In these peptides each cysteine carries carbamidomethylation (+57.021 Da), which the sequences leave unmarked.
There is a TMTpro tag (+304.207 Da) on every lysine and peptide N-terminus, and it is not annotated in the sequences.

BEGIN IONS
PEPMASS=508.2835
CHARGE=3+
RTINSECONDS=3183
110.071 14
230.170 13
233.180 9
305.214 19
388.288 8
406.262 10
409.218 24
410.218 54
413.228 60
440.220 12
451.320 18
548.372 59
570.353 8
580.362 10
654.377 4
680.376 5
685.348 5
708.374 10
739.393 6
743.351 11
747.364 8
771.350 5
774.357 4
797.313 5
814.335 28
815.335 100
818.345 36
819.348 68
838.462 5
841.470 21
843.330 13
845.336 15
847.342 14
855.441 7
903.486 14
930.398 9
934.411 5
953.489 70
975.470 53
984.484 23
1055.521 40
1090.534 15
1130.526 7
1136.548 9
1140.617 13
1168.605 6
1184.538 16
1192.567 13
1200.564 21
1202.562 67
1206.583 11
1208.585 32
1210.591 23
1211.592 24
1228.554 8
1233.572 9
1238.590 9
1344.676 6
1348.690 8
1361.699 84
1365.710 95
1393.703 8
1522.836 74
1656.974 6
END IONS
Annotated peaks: 305.214 is whole tag; 406.262 is b1; 451.320 is y1; 548.372 is y2; 654.377 is a3; 739.393 is b4; 838.462 is b5; 841.470 is y5; 953.489 is y6-17; 975.470 is b6; 1522.836 is prec
Call: TFEGVDPK, carrying a sodium ion in place of a proton (+21.982 Da) at an undetermined site
Confidence in the match: 0.90

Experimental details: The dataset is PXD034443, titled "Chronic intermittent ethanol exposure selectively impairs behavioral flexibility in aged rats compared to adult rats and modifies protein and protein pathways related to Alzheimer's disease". Biological source: Rattus norvegicus. Conditions of this sample: material: hippocampus; time: aged (70 weeks old at start); tmt mix: ethanol gavage and water gavage rats; fraction: 24. Enzymatic digestion was performed using trypsin. Instrument used: Q Exactive HF.